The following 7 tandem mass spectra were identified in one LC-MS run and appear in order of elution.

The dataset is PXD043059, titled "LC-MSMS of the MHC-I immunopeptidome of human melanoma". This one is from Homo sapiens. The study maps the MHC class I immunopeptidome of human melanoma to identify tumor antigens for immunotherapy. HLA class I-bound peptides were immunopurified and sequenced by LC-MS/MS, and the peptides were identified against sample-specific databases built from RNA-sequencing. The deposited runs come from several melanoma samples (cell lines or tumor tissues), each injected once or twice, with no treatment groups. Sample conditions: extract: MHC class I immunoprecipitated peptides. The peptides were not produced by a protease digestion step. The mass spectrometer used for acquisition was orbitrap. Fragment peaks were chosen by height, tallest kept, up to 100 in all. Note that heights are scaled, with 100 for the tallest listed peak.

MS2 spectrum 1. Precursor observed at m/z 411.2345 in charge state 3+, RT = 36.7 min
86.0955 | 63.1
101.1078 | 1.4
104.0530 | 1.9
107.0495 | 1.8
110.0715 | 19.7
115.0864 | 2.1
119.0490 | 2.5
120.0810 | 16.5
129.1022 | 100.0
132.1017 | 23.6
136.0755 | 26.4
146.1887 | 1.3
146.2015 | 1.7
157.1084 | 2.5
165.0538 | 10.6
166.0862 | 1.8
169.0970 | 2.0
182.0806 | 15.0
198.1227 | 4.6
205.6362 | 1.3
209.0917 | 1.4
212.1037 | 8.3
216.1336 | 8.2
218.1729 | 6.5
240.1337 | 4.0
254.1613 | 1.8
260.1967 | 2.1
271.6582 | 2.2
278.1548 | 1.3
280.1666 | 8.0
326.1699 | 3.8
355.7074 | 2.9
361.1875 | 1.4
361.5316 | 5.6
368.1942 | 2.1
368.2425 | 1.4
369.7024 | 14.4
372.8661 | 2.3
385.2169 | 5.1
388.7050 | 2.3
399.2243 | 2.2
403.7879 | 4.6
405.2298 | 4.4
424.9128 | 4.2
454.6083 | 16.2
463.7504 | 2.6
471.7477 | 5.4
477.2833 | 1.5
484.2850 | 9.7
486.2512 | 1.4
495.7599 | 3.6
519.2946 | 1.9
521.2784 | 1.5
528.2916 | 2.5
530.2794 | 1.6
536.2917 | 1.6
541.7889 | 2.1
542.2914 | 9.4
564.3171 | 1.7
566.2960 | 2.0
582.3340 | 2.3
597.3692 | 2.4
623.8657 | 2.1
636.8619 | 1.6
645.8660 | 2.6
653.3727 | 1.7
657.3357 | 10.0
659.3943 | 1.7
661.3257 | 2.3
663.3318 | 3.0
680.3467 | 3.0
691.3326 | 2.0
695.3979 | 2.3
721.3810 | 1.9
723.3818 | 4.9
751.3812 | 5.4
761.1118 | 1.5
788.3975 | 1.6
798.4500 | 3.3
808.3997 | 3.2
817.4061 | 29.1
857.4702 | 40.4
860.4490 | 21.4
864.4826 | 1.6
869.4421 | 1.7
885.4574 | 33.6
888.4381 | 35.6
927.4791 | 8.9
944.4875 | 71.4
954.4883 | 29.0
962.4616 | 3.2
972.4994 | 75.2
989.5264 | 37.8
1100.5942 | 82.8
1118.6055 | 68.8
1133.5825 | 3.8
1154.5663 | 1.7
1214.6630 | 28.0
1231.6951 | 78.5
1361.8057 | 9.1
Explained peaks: 132.1017 [y1 +L] | 260.1967 [y2 +K] | 254.1613 [b2 +RP] | 205.6362 [b3++ +R] | 369.7024 [b7++] | 972.4994 [b9 +FS] | 1100.5942 [b10 +K] | 326.1699 [y6-NH3++] | 721.3810 [b7-NH3] | 361.1875 [b7-NH3++] | 954.4883 [b9-H2O] | 541.7889 [b10-H2O++] | 542.2914 [b10-NH3++] | 405.2298 [p-H2O+++] | 1231.6951 [p] | 86.0955 [immonium L/I] | 101.1078 [immonium K] | 120.0810 [immonium F]
Proposed peptide: RPRPGSSFSKL 95%
Cleavages seen: 5 of 10
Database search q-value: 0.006
Taxon: Homo sapiens
Residues whose order the peaks leave open: R1-P2, P4-S7, F8-S9

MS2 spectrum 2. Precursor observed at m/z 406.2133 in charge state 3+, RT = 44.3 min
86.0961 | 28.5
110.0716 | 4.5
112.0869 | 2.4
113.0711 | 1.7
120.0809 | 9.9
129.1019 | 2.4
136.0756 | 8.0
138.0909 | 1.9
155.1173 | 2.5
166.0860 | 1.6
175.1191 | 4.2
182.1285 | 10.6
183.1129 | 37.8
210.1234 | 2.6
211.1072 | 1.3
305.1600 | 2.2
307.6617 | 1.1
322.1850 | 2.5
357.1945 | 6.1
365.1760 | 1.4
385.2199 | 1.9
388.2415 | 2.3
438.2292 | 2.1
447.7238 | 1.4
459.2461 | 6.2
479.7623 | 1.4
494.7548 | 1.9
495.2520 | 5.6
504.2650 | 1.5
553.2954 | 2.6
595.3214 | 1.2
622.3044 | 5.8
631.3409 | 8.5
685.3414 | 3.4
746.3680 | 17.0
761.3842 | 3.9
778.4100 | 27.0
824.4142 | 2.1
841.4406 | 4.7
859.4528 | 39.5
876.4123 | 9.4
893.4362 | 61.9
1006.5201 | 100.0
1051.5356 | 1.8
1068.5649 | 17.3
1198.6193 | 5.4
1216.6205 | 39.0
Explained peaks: 166.0860 [y1 +F] | 322.1850 [y2 +R] | 459.2461 [y3 +H] | 622.3044 [y4 +Y] | 778.4100 [y5 +R] | 893.4362 [y6 +D] | 1006.5201 [y7 +L] | 553.2954 [y8++ +V] | 211.1072 [b2 +(pyro)-QV] | 595.3214 [b5 +LDR] | 1051.5356 [b8 +YHR] | 305.1600 [y2-NH3] | 761.3842 [y5-NH3] | 876.4123 [y6-NH3] | 494.7548 [y7-H2O++] | 495.2520 [y7-NH3++] | 183.1129 [a2] | 1216.6205 [p] | 385.2199 [LDR internal] | 86.0961 [immonium L/I] | 110.0716 [immonium H] | 112.0869 [immonium R-NH3] | 120.0809 [immonium F] | 136.0756 [immonium Y]
Proposed peptide: (pyro)-QVLDRYHRF 99%
Cleavages seen: 8 of 8
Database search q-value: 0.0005
Taxon: Homo sapiens
Residues whose order the peaks leave open: none

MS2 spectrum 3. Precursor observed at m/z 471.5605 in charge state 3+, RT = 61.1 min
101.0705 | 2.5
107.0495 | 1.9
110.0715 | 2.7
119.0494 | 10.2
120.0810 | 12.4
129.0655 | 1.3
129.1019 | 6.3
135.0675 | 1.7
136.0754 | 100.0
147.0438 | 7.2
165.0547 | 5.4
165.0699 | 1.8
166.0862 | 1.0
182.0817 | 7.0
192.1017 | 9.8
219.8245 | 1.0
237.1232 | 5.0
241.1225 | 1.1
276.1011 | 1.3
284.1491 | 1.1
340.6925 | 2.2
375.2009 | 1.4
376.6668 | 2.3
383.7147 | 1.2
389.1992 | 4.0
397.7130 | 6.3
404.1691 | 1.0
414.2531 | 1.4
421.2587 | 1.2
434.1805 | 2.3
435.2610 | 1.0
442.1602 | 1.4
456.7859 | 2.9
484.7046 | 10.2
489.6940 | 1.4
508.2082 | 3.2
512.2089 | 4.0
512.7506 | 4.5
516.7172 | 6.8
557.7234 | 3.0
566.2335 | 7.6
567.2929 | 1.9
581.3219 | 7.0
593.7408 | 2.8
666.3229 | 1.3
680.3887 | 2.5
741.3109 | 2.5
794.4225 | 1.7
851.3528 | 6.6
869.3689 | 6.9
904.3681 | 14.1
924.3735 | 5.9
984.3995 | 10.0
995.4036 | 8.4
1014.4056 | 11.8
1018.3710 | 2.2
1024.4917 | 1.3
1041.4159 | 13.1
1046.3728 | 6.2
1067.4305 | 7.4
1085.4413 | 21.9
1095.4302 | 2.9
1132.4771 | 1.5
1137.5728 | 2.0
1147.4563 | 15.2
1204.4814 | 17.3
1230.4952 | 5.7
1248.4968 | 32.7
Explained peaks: 166.0862 [y1 +F] | 581.3219 [y4 +MRK] | 680.3887 [y5 +V] | 340.6925 [y5++] | 794.4225 [y6 +N] | 397.7130 [y6++] | 1024.4917 [y8 +DD] | 512.7506 [y8++] | 1137.5728 [y9 +I] | 276.1011 [b2 +M(ox)Q] | 101.0705 [immonium Q] | 120.0810 [immonium F]
Proposed peptide: M(ox)QIDDNVMRKF 90%
Cleavages seen: 6 of 10
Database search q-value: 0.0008
Taxon: Homo sapiens
Residues whose order the peaks leave open: M1-Q2, M8-K10

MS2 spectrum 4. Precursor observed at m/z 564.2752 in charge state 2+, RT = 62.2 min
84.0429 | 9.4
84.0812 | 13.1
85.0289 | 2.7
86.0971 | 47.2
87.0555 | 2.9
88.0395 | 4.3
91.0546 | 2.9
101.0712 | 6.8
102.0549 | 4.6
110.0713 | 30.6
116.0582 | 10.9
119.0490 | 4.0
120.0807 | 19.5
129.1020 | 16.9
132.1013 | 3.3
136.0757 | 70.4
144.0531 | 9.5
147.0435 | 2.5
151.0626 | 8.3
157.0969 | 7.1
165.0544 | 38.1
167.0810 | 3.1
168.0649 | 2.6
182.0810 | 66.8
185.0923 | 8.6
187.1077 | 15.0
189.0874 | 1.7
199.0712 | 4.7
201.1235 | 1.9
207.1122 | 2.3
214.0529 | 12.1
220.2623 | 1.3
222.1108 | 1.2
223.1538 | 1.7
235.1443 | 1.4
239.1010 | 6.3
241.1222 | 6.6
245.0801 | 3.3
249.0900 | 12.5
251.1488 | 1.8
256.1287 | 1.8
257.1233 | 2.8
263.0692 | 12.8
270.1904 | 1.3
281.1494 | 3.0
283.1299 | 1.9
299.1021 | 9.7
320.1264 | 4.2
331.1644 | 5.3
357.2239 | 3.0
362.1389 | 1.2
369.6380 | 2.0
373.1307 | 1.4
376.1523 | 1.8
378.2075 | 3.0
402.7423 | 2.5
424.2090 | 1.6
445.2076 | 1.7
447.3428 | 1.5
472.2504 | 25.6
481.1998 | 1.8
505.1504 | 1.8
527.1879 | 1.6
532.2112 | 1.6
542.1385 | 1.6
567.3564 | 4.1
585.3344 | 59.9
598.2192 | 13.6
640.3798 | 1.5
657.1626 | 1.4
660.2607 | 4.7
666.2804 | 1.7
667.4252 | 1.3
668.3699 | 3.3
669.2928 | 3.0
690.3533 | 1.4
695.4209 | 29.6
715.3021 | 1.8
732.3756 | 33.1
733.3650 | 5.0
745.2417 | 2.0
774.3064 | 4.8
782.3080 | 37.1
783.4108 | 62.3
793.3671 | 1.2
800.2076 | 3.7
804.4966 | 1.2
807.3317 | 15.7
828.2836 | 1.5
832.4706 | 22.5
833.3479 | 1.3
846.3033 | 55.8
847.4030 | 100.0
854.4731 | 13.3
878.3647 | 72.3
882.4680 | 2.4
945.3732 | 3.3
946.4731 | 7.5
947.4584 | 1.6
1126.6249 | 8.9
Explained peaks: 182.0810 [y1 +Y] | 281.1494 [y2 +V] | 270.1904 [b2 +RI] | 357.2239 [b3 +S] | 472.2504 [b4 +D] | 585.3344 [b5 +I] | 732.3756 [b6 +M(ox)] | 847.4030 [b7 +D] | 424.2090 [b7++] | 946.4731 [b8 +V] | 668.3699 [b6-CH4SO] | 882.4680 [b8-CH4SO] | 362.1389 [M(ox)DV internal] | 376.1523 [DIM(ox) internal] | 86.0971 [immonium L/I] | 88.0395 [immonium D] | 136.0757 [immonium Y]
Proposed peptide: RISDIM(ox)DVY 99%
Cleavages seen: 7 of 8
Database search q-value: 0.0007
Taxon: Homo sapiens
Residues whose order the peaks leave open: R1-I2

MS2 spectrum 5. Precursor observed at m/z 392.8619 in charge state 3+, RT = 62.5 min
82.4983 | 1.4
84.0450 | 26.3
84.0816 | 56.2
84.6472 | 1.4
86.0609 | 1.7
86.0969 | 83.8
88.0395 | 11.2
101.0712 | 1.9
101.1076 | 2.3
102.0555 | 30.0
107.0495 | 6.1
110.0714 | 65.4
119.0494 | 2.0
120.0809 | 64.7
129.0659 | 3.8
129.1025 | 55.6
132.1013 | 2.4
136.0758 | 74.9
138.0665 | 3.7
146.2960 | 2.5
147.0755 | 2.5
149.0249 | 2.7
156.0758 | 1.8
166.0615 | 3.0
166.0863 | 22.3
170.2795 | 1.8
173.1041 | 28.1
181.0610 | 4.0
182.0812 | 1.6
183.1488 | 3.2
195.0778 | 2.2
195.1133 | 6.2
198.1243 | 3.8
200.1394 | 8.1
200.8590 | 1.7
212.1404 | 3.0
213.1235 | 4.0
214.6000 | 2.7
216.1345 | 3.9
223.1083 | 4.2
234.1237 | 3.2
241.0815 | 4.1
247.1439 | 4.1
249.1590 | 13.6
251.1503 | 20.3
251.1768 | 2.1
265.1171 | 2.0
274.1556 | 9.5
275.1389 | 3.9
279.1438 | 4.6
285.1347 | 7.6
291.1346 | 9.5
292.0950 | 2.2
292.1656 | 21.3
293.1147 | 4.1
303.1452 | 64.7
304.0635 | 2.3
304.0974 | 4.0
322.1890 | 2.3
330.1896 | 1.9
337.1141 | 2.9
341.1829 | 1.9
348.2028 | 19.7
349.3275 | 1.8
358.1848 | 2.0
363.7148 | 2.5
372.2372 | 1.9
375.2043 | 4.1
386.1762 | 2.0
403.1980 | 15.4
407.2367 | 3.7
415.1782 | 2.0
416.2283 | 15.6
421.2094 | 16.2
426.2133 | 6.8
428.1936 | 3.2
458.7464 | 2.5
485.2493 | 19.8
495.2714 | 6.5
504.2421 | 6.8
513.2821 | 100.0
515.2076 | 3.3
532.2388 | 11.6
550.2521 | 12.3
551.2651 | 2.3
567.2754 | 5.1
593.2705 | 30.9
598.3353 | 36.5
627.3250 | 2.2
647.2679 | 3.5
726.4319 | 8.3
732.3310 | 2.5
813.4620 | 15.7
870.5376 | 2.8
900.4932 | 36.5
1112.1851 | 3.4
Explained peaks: 166.0863 [y1 +F] | 303.1452 [y2 +H] | 416.2283 [y3 +L] | 513.2821 [y4 +P] | 627.3250 [y5 +N] | 292.1656 [b2 +KY] | 421.2094 [b3 +E] | 550.2521 [b4 +E] | 285.1347 [y2-H2O] | 495.2714 [y4-H2O] | 274.1556 [b2-H2O] | 275.1389 [b2-NH3] | 403.1980 [b3-H2O] | 532.2388 [b4-H2O] | 647.2679 [b5-NH3] | 101.1076 [a1] | 251.1503 [LH internal] | 265.1171 [YE-CO internal] | 293.1147 [YE internal] | 348.2028 [PLH internal] | 84.0450 [immonium E-H2O] | 84.0816 [immonium K-NH3] | 86.0969 [immonium L/I] | 102.0555 [immonium E] | 110.0714 [immonium H] | 120.0809 [immonium F] | 136.0758 [immonium Y]
Proposed peptide: KYEENPLHF 99%
Cleavages seen: 7 of 8
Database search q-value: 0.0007
Taxon: Homo sapiens
Residues whose order the peaks leave open: K1-Y2
Probably mixed in: LYSSKLYRF/3 at m/z 392.89, with 322.1890 [y2] | 485.2493 [y3] | 598.3353 [y4] | 726.4319 [y5] | 813.4620 [y6] | 900.4932 [y7]

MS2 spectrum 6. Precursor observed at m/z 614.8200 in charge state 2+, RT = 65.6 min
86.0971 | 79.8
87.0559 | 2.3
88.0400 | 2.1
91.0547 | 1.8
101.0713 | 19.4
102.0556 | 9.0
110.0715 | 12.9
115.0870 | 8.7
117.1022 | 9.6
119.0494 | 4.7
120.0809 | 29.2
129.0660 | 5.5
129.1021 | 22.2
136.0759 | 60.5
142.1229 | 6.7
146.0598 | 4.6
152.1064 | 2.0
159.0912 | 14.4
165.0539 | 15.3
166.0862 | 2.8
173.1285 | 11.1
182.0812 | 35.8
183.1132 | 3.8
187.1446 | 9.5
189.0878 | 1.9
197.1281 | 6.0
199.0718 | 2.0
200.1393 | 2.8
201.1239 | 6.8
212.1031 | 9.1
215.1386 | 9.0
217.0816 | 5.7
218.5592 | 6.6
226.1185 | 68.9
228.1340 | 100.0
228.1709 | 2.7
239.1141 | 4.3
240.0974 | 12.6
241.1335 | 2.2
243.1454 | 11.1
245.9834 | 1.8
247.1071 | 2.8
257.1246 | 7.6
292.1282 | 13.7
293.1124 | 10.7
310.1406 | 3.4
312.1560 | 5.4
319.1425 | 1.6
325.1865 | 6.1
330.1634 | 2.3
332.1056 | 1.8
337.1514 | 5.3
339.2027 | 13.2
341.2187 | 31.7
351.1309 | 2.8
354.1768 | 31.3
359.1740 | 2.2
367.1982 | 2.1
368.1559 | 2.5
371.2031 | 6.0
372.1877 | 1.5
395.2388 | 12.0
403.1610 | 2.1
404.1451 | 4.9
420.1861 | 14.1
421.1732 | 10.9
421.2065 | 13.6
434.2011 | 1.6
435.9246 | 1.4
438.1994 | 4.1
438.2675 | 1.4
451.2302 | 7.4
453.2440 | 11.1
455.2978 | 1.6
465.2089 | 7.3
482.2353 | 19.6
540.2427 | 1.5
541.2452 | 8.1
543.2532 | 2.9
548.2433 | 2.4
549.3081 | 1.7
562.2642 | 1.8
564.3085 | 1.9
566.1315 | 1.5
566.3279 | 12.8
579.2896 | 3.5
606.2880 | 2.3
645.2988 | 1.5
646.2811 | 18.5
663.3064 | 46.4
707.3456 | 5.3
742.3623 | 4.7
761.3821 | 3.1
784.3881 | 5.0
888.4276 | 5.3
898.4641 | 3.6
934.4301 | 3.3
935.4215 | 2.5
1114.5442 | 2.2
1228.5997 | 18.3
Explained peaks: 182.0812 [y1 +Y] | 310.1406 [y2 +Q] | 438.1994 [y3 +Q] | 663.3064 [y5 +PQ] | 888.4276 [y7 +PQ] | 228.1340 [b2 +VQ] | 341.2187 [b3 +L] | 438.2675 [b4 +P] | 566.3279 [b5 +Q] | 292.1282 [y2-H2O] | 293.1124 [y2-NH3] | 420.1861 [y3-H2O] | 421.1732 [y3-NH3] | 548.2433 [y4-H2O] | 646.2811 [y5-NH3] | 549.3081 [b5-NH3] | 200.1393 [a2] | 226.1185 [PQ internal] | 257.1246 [QQ internal] | 339.2027 [QLP internal] | 354.1768 [QPQ internal] | 451.2302 [PQPQ internal] | 482.2353 [QPQQ internal] | 579.2896 [PQPQQ internal] | 707.3456 [PQPQQQ internal] | 86.0971 [immonium L/I] | 101.0713 [immonium Q] | 136.0759 [immonium Y]
Proposed peptide: VQLPQPQQQY 99%
Cleavages seen: 7 of 9
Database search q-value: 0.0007
Taxon: Homo sapiens
Residues whose order the peaks leave open: V1-Q2, P6-Q7

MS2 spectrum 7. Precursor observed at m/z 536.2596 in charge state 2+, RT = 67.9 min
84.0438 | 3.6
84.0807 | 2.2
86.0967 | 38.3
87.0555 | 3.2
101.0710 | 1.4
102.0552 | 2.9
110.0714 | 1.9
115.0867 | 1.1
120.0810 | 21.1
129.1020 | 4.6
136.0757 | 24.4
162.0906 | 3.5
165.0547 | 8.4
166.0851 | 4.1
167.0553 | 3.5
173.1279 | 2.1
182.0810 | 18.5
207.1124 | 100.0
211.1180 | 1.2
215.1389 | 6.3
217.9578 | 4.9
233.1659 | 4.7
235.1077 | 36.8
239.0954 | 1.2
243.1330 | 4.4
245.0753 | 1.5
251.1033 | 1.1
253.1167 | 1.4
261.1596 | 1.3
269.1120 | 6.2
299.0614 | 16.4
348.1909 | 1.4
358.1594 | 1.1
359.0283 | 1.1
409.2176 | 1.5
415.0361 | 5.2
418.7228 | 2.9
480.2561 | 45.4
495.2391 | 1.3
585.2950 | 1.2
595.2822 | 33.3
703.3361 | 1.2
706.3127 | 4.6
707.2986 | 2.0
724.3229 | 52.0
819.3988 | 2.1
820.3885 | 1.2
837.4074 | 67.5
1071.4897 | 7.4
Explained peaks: 182.0810 [y1 +Y] | 253.1167 [y2 +A] | 409.2176 [y3 +R] | 480.2561 [y4 +A] | 595.2822 [y5 +D] | 724.3229 [y6 +E] | 837.4074 [y7 +L] | 235.1077 [b2 +SF] | 348.1909 [b3 +L] | 819.3988 [b7] | 706.3127 [y6-H2O] | 707.2986 [y6-NH3] | 820.3885 [y7-NH3] | 207.1124 [a2] | 215.1389 [LE-CO internal] | 233.1659 [FL-CO internal] | 243.1330 [LE internal] | 245.0753 [ED internal] | 261.1596 [FL internal] | 358.1594 [LED internal] | 84.0438 [immonium E-H2O] | 86.0967 [immonium L/I] | 102.0552 [immonium E] | 120.0810 [immonium F] | 136.0757 [immonium Y]
Proposed peptide: SFLEDARAY 99%
Cleavages seen: 7 of 8
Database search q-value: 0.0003
Taxon: Homo sapiens
Residues whose order the peaks leave open: S1-F2